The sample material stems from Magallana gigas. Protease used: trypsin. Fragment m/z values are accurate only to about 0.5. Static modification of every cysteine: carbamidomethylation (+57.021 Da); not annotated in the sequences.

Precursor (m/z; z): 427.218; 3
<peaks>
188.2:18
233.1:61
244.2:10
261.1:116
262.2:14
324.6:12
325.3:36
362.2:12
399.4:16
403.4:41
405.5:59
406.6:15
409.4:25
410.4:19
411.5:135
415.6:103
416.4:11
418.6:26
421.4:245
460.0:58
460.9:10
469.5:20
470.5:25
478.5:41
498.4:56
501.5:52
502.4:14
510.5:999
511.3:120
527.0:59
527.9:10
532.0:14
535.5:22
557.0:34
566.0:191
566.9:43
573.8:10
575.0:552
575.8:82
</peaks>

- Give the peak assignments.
  510.5 = y8^2, 575.0 = y9^2, 421.4 = parent-18^3, 566.0 = y9-18^2, 261.1 = b2, 233.1 = a2, 460.0 = y7^2, 403.4 = y6^2

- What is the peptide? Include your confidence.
    METLMEELKR, 99%

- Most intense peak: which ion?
  m/z 510.5 is identified as y8^2, representing the last 8 residues (TLMEELKR), charge 2+.

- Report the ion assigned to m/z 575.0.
  At m/z 575.0: y9^2, corresponding to the last 9 residues (ETLMEELKR), charge 2+.

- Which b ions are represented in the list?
  b2.

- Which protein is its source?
  sphinganine-1-phosphate aldolase (A0A8W8JTJ1), residues 115 to 124 (other genes whose proteins hold it: 2).